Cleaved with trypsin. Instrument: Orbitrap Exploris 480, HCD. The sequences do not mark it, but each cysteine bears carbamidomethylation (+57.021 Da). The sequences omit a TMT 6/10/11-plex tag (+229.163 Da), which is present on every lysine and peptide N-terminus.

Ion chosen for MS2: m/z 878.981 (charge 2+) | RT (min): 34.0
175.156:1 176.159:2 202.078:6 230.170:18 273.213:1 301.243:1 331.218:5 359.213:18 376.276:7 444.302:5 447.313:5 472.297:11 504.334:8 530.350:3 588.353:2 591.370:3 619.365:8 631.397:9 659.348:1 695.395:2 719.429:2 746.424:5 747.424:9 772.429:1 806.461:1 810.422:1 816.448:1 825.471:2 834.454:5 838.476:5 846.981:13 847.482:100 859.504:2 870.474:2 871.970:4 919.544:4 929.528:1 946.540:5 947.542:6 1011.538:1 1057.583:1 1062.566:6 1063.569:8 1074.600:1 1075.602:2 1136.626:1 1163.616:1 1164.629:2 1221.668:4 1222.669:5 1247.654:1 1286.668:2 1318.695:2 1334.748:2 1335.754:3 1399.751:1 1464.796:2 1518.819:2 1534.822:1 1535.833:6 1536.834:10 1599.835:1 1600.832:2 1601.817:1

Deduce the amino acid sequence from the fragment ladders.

Precursor record: m/z 878.981 | charge 2+ | neutral mass 1755.947 Da.

y ions: C-terminus first, starting mass water plus a proton (19.018):
y1 376.276: +357.258 = K(+229.16)
y2 447.313: +71.037 = A
y4 695.395: +248.082 = a gap (could be M(+15.99) + T, in either order)
y5 810.422: +115.027 = D
Final y -> MH+: 946.53 = a gap of unknown composition

b ladder, read from the N-terminal end, beginning with a proton (1.007):
b1 359.213: +358.206 = E with the terminal +229.16
b2 472.297: +113.084 = L/I
b3 619.365: +147.068 = F
b4 747.424: +128.059 = Q
b5 834.454: +87.030 = S
b6 947.542: +113.088 = L/I
b7 1062.566: +115.024 = D
b8 1163.616: +101.050 = T
Subtract the last b ion from the whole peptide (MH+, less water): 575.33 = a gap of unknown composition

Joining the ladders at b 1163.616 and y 447.313: 147.03 = M(+15.99)

Record: peptide EIFQSIDTM[Oxidation]AK, matched; mass 1755.948 Da, calculated. The ladders do not distinguish L from I.

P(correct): 0.99
Peak identities:
y1 376.276
y2 447.313
y4 695.395
y5 810.422
b1 359.213
b2 472.297
b3 619.365
b4 747.424
b5 834.454
b6 947.542
b7 1062.566
b8 1163.616
y3-CH4SO 530.350
y4-CH4SO 631.397
y5-CH4SO 746.424
y6-CH4SO 859.504
y7-CH4SO 946.540
y8-CH4SO 1074.600
y9-CH4SO 1221.668
y10-CH4SO 1334.748
b5-H2O 816.448
b6-H2O 929.528
a1 331.218
a2 444.302
a3 591.370
a4 719.429
a5 806.461
a6 919.544
p-CH4SO++ 846.981
p-NH3++ 870.474
cleaved tag 230.170
b7 M+1 1063.569